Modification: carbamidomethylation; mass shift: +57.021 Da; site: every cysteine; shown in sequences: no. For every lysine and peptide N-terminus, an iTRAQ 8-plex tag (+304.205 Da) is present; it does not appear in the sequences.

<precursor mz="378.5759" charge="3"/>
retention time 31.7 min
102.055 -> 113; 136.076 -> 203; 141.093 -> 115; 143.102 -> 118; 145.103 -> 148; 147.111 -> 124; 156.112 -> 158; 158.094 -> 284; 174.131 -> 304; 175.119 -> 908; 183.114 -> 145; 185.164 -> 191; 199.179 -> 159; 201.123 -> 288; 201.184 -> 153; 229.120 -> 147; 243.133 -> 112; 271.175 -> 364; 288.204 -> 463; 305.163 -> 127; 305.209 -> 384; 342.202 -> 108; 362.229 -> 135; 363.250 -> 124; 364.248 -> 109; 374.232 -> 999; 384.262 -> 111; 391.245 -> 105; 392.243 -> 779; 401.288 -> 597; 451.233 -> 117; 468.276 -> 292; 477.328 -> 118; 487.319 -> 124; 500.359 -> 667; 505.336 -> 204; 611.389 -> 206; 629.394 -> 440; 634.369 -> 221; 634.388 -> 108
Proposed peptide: SLEVILR (near certain, 99%)
PTMs: only the fixed ones | Chemical formula: C44[13C]7H92N13[15N]O14 | Calculated mass: 1132.7123 Da | Mass error: -5.6 ppm | Explained intensity: 60%
Marked peaks: 102.055 immonium E, 158.094 y1-NH3, 175.119 y1, 201.123 int(EV-CO), 229.120 int(EV), 243.133 int(LE), 271.175 y2-NH3, 288.204 y2, 342.202 int(LEV), 364.248 a1, 384.262 y3-NH3, 392.243 b1, 401.288 y3, 477.328 a2, 487.319 b2-H2O, 500.359 y4, 505.336 b2, 611.389 y5-H2O, 629.394 y5, 634.369 b3

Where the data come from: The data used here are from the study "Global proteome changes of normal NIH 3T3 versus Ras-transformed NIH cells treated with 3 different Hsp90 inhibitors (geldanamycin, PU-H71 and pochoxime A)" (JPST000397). This sample is of Mus musculus origin. Sample conditions: material: cultured fibroblast cells; time: 24 h treatment; medium: DMEM with 10% fetal bovine serum; mixed in run: normal NIH-3T3 and Ras-transformed NIH-3T3 cells treated with vehicle (DMSO), geldanamycin, PU-H71 or pochoxime A. Proteins were cut into peptides with trypsin. For these measurements the instrument was TripleTOF 5600.